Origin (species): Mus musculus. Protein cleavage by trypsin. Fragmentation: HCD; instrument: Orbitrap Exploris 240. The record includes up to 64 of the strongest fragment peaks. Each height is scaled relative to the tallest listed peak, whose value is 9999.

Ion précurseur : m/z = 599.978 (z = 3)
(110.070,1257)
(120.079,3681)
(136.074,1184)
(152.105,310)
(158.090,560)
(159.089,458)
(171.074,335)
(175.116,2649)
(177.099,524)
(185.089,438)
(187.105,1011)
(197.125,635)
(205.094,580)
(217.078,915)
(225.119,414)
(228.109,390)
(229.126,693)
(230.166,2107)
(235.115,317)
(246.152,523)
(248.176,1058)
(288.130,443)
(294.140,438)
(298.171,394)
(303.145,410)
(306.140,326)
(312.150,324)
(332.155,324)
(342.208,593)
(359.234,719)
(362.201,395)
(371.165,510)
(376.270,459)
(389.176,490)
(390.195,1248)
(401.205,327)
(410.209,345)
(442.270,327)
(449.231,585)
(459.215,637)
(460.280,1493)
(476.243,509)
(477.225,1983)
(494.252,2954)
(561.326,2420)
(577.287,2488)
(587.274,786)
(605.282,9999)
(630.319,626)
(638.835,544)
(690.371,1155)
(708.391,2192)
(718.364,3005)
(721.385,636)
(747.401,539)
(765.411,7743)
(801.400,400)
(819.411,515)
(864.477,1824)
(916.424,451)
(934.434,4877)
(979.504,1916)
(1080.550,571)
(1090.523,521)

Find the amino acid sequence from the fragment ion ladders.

In neutral form, the 3+ precursor at m/z 599.978 has a mass of 1796.912 Da.

y series from the C-terminal end, starting value H2O + H+ (19.018):
y1 175.116: +156.098 = R
y2 246.152: +71.036 = A
y3 359.234: +113.082 = L/I
y4 460.280: +101.046 = T
y5 561.326: +101.046 = T
y6 708.391: +147.065 = F
y7 765.411: +57.020 = G
y8 864.477: +99.066 = V
y9 979.504: +115.027 = D
y10 1080.550: +101.046 = T
Intact peptide (MH+) less the final y ion: 717.37 = a gap that this step does not resolve

b series, read from the N-terminus, beginning at a proton (1.007):
b1 390.195: +389.188 = C(+57.02) with the terminal +229.16
b2 477.225: +87.030 = S
b3 605.282: +128.057 = Q
b4 718.364: +113.082 = L/I
b5 819.411: +101.047 = T
b6 934.434: +115.023 = D
b? 1090.523: +156.089 = a gap (could be R, or G + V, in either order)

The matched peptide is (+229.16)-C(+57.02)SQLTDVGFTTLAR, calculated mass 1796.929 Da. These steps cannot tell L from I.

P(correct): 99%
Ion assignments: 175.116 (y1); 246.152 (y2); 359.234 (y3); 460.280 (y4); 561.326 (y5); 708.391 (y6); 765.411 (y7); 864.477 (y8); 979.504 (y9); 1080.550 (y10); 390.195 (b1); 477.225 (b2); 605.282 (b3); 718.364 (b4); 819.411 (b5); 934.434 (b6); 1090.523 (b8); 158.090 (y1-NH3); 229.126 (y2-NH3); 342.208 (y3-NH3); 442.270 (y4-H2O); 747.401 (y7-H2O); 459.215 (b2-H2O); 587.274 (b3-H2O); 801.400 (b5-H2O); 916.424 (b6-H2O); 362.201 (a1); 449.231 (a2); 577.287 (a3); 690.371 (a4); 177.099 (GF-CO internal); 205.094 (GF internal); 217.078 (TD internal); 288.130 (GFT-H2O internal); 306.140 (GFT internal); 120.079 (immonium F); 230.166 (whole tag)